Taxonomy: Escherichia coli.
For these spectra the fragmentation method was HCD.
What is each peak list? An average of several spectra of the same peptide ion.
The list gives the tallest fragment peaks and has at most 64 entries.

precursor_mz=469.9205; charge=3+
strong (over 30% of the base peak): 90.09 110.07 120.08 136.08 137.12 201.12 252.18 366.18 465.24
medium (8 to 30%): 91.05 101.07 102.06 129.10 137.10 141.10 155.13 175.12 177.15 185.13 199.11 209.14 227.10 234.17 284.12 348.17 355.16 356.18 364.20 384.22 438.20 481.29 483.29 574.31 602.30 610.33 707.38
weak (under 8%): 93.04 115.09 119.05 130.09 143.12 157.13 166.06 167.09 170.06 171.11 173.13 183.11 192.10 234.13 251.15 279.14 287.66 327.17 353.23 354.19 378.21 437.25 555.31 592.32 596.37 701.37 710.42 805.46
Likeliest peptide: DIHVHVPEGATPK[+8.0142]
Probability correct: 0.99
Molecular formula: C56[13C]6H98N16[15N]2O19 | Bonds covered: 9 of 12 | Source protein: Lon protease (lon, P0A9M0) | Position in protein: 663-675 | Taxon: Escherichia coli | Order taken from the database: D1-H3, G9-A10
Matched peaks:
m/z 155.13: y1
m/z 252.18: y2
m/z 353.23: y3
m/z 481.29: y5
m/z 610.33: y6
m/z 707.38: y7
m/z 354.19: y7^2
m/z 366.18: b3
m/z 465.24: b4
m/z 602.30: b5
m/z 701.37: b6
m/z 137.12: y1-H2O
m/z 234.17: y2-H2O
m/z 592.32: y6-H2O
m/z 348.17: b3-H2O
m/z 201.12: a2
m/z 437.25: a4
m/z 574.31: a5
m/z 284.12: internal PEG
m/z 327.17: internal GATP
m/z 355.16: internal PEGA
m/z 102.06: imm(E)
m/z 110.07: imm(H)